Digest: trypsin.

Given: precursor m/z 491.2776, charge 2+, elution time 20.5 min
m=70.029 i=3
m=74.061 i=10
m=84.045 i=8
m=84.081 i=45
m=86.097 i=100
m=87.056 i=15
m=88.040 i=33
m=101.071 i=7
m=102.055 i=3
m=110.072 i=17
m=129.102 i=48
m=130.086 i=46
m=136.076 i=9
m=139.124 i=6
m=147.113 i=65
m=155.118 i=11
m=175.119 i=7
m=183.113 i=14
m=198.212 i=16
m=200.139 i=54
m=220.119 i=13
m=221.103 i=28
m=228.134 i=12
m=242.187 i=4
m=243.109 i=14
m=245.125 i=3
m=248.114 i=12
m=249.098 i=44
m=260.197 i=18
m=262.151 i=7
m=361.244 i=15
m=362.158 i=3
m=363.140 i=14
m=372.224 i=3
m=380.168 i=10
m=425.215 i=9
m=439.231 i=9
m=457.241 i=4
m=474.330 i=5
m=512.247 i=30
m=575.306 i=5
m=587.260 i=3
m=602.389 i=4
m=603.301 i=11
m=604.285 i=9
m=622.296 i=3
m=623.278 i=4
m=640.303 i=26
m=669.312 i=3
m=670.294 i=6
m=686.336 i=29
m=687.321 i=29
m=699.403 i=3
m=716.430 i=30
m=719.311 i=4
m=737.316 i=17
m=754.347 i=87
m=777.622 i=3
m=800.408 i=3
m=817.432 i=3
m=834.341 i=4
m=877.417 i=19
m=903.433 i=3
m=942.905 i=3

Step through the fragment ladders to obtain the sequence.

The uncharged mass of the precursor at m/z 491.2776 (2+) is 980.541 Da.

Series: y; read from: C-terminus; start: water plus a proton (19.018):
y1 147.113: +128.095 = K
y2 260.197: +113.084 = L/I
y3 361.244: +101.047 = T
y4 474.330: +113.086 = L/I
y5 602.389: +128.059 = Q
y6 716.430: +114.041 = N
Difference between MH+ and the last y ion: 265.12 = a gap that may be H + Q (this step gives no order)

The steps fix (265.12 Da)NQLTLK, where a mass stands for residues that they leave open. L is written for L/I.

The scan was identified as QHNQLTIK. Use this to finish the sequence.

QH accounts for the 265.12 gap (calc. 265.117).
Whole peptide: calculated 980.540 Da, measured 980.541.

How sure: secure
Fragment assignments:
imm. T	74.061
imm. Q-NH3	84.045
imm. K-NH3	84.081
imm. L/I	86.097
imm. N	87.056
a1	101.071
imm. H	110.072
y1-H2O	129.102
y1-NH3	130.086
y1	147.113
y2-H2O	242.187
b2-H2O	248.114
b2-NH3	249.098
y2	260.197
y3	361.244
b3-H2O	362.158
b3-NH3	363.140
b3	380.168
int NQLT	457.241
y4	474.330
y5	602.389
b5-H2O	603.301
b5-NH3	604.285
y6-NH3	699.403
y6	716.430
b7-H2O	817.432
Likely co-fragmented peptide: NLNQSYSR (2+, m/z 491.24): y1 175.119, b2 228.134, y2 262.151, y3 425.215, y4 512.247, y5 640.303, y6 754.347